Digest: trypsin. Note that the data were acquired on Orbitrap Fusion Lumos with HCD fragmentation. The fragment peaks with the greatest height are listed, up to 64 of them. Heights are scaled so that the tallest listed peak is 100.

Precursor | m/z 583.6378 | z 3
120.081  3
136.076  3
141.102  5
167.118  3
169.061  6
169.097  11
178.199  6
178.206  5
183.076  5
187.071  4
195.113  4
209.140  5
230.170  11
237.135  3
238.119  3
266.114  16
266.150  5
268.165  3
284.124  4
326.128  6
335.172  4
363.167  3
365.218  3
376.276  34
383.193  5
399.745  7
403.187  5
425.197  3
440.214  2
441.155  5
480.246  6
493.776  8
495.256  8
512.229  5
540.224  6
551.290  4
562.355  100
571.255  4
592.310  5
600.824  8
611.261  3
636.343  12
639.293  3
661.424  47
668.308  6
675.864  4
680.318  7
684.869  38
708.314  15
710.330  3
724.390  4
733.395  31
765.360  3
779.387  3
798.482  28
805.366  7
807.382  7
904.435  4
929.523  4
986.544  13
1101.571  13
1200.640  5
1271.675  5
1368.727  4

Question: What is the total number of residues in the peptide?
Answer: 14 residues.

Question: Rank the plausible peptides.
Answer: EGPPPAVDGMHVWK(+229.16)
How sure: 99%

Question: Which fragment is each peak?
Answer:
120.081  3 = ?
136.076  3 = ?
141.102  5 = internal PA-CO
167.118  3 = internal PP-CO
169.061  6 = b2-H2O
169.097  11 = internal PA
178.199  6 = ?
178.206  5 = ?
183.076  5 = ?
187.071  4 = b2
195.113  4 = internal PP
209.140  5 = internal HV-CO
230.170  11 = tag ion
237.135  3 = internal HV
238.119  3 = ?
266.114  16 = b3-H2O
266.150  5 = internal PPA
268.165  3 = internal PAV
284.124  4 = b3
326.128  6 = internal GMH
335.172  4 = ?
363.167  3 = b4-H2O
365.218  3 = internal PPAV
376.276  34 = y1
383.193  5 = internal PAVD
399.745  7 = y4^2+
403.187  5 = ?
425.197  3 = internal GMHV
440.214  2 = internal PAVDG
441.155  5 = internal DGMH
480.246  6 = internal PPAVD
493.776  8 = y6^2+
495.256  8 = ?
512.229  5 = ?
540.224  6 = ?
551.290  4 = y7^2+
562.355  100 = y2
571.255  4 = internal PAVDGM
592.310  5 = y8-NH3^2+
600.824  8 = y8^2+
611.261  3 = ?
636.343  12 = y9^2+
639.293  3 = ?
661.424  47 = y3
668.308  6 = ?
675.864  4 = y10-H2O^2+
680.318  7 = ?
684.869  38 = y10^2+
708.314  15 = ?
710.330  3 = ?
724.390  4 = y11-H2O^2+
733.395  31 = y11^2+
765.360  3 = ?
779.387  3 = ?
798.482  28 = y4
805.366  7 = ?
807.382  7 = ?
904.435  4 = ?
929.523  4 = y5
986.544  13 = y6
1101.571  13 = y7
1200.640  5 = y8
1271.675  5 = y9
1368.727  4 = y10

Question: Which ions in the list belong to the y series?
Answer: y1, y2, y3, y4, y5, y6, y7, y8, y9, y10 and y11.

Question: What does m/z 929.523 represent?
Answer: The peak at m/z 929.523 is assigned to y5, which represents the last 5 residues (MHVWK), charge 1+.